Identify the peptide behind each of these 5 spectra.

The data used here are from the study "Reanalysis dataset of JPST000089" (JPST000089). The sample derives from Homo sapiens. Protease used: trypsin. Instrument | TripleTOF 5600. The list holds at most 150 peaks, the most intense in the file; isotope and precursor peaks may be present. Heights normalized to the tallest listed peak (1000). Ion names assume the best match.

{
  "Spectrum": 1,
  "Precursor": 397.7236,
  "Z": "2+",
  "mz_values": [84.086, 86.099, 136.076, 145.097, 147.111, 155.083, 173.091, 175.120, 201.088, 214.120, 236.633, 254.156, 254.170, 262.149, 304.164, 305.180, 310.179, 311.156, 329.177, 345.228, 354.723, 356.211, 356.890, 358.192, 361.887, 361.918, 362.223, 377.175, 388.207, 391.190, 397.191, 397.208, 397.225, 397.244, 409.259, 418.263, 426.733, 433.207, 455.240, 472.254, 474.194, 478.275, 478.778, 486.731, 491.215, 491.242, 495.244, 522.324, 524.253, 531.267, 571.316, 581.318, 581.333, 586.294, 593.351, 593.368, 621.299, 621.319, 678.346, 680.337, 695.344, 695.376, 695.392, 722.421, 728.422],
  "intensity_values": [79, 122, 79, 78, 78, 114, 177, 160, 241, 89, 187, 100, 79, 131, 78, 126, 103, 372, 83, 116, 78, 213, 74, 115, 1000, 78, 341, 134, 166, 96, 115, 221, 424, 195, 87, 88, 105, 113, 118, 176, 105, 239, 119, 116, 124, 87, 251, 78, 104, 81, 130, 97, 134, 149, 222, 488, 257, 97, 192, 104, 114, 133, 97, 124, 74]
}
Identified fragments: 147.111 y1, 305.180 y3, 418.263 y4, 581.333 y5, 695.376 y6, 214.120 b2, 377.175 b3, 678.346 y6-17, 472.254 b4-18, 86.099 imm(L/I), 136.076 imm(Y)
Suggested sequence: VNYIGTK, strong, 90%
Cleavages seen: 5 of 6
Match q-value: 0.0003
From protein: Sterol-4-alpha-carboxylate 3-dehydrogenase, decarboxylating (NSDHL, Q15738)
Location: 120-126
Neutral mass: 793.433 Da

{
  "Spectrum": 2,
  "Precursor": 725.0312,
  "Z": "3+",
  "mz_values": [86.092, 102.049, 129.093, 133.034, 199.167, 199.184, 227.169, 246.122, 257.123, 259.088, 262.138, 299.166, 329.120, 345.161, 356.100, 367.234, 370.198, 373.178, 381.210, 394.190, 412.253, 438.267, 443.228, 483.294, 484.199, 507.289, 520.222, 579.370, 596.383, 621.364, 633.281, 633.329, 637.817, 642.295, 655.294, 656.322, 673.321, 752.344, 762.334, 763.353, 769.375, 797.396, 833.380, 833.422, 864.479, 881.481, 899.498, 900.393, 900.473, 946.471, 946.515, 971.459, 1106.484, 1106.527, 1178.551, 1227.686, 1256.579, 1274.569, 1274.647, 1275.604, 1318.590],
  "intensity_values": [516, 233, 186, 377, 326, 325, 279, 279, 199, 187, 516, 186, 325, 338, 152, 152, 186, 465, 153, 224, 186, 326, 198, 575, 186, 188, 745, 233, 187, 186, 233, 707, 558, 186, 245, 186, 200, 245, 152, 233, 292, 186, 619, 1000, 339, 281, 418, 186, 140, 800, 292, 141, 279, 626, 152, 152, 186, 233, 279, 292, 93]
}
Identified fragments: 262.138 y2, 520.222 y4, 762.334 y6, 833.380 y7, 946.471 y8, 1106.484 y9, 1274.569 y11, 412.253 b4, 483.294 b5, 596.383 b6, 899.498 b9, 373.178 y3-18, 1256.579 y11-18, 881.481 b9-18, 199.184 a2, 257.123 int. ANA
Suggested sequence: IIANALSSEPAC(+57.02)LAEIEEDK, strong, 90%
Cleavages seen: 10 of 19
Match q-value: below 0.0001
From protein: DNA-dependent protein kinase catalytic subunit (PRKDC, P78527)
Location: 3336-3355
Neutral mass: 2172.072 Da

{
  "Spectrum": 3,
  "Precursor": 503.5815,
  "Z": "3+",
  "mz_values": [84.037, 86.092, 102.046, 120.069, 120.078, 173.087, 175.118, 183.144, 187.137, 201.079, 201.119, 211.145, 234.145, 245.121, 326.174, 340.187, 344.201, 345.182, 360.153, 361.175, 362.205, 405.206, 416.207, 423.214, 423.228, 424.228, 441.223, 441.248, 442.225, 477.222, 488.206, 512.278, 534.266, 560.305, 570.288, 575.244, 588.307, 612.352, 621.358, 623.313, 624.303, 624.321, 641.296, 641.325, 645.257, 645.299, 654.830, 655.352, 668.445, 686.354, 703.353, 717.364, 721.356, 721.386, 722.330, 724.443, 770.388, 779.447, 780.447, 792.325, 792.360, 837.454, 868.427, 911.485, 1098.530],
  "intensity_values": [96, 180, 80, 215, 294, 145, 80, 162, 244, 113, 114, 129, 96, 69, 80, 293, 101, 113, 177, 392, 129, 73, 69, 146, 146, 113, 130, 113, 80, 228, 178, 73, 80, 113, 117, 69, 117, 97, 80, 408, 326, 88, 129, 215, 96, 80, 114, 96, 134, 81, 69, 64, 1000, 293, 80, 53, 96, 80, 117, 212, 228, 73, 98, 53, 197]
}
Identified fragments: 234.145 y2, 362.205 y3, 624.303 y5, 721.356 y6, 361.175 y6^2+, 868.427 y7, 1098.530 y9, 654.830 y11^2+, 641.325 b6, 344.201 y3-18, 345.182 y3-17, 703.353 y6-18, 623.313 b6-18, 770.388 b7-18, 340.187 int. EPL, 588.307 int. PLETF, 624.321 b6-18 M+1
Suggested sequence: AEPLETFPFDQSK, very strong, 99%
Cleavages seen: 7 of 12
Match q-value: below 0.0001
From protein: Sulfide:quinone oxidoreductase, mitochondrial (SQOR, Q9Y6N5)
Location: 397-409
Neutral mass: 1507.723 Da

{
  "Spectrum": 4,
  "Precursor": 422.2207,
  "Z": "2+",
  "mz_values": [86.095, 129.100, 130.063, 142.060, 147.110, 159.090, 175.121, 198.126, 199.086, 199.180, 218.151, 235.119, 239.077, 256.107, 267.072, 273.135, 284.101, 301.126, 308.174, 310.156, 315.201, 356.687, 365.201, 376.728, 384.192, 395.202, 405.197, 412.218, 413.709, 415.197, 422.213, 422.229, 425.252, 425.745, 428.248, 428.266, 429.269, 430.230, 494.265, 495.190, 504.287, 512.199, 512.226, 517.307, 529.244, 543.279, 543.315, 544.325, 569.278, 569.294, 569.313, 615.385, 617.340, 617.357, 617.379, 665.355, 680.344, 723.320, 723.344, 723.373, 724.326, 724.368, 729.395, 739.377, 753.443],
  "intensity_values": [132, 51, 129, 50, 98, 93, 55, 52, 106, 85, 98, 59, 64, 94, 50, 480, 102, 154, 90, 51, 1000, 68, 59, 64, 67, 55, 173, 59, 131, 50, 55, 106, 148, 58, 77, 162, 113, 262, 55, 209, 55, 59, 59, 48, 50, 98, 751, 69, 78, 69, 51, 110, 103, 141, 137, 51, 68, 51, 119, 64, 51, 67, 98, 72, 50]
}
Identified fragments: 147.110 y1, 218.151 y2, 315.201 y3, 430.230 y4, 543.315 y5, 729.395 y6, 365.201 y6^2+, 301.126 b2, 529.244 b4, 412.218 y4-18, 356.687 y6-17^2+, 284.101 b2-17, 273.135 a2, 413.709 precursor-17^2+, 415.197 int. WLD, 86.095 imm(L/I), 159.090 imm(W)
Suggested sequence: NWLDPAK, very strong, 99%
Cleavages seen: 6 of 6
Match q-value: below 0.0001
Neutral mass: 842.427 Da

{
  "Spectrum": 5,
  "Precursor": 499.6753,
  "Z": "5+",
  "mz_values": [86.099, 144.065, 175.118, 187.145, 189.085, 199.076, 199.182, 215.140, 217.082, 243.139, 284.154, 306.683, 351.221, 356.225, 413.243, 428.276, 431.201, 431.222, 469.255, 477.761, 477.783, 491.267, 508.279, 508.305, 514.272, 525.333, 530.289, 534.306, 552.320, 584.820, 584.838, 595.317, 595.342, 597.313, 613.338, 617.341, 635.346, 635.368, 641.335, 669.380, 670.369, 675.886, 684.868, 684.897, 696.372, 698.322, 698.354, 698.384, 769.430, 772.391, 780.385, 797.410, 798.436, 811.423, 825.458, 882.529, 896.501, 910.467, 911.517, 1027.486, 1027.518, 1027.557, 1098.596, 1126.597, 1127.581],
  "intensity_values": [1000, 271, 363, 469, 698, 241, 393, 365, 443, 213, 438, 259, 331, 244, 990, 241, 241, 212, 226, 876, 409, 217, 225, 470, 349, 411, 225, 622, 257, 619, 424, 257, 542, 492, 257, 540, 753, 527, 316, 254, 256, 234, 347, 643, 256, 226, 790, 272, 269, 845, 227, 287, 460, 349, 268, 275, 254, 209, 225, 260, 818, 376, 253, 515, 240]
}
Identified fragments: 175.118 y1, 428.276 y3, 525.333 y4, 306.683 y5^2+, 356.225 y6^2+, 825.458 y7, 413.243 y7^2+, 477.761 y8^2+, 534.306 y9^2+, 584.820 y10^2+, 635.346 y11^2+, 684.897 y12^2+, 217.082 b2, 431.222 b4, 1027.518 b10, 514.272 b10^2+, 1126.597 b11, 613.338 b12^2+, 508.305 y4-17, 595.342 y5-17, 469.255 y8-17^2+, 675.886 y12-18^2+, 189.085 a2, 1098.596 a11, 187.145 int. TL-28, 215.140 int. TL, 552.320 int. PAQGVV, 86.099 imm(L/I)
Suggested sequence: DTLTSRPAQGVVTTLENVSPPRR, very strong, 99%
Cleavages seen: 14 of 22
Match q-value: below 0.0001
From protein: Fibronectin (FN1, P02751)
Location: 1888-1910
Neutral mass: 2493.340 Da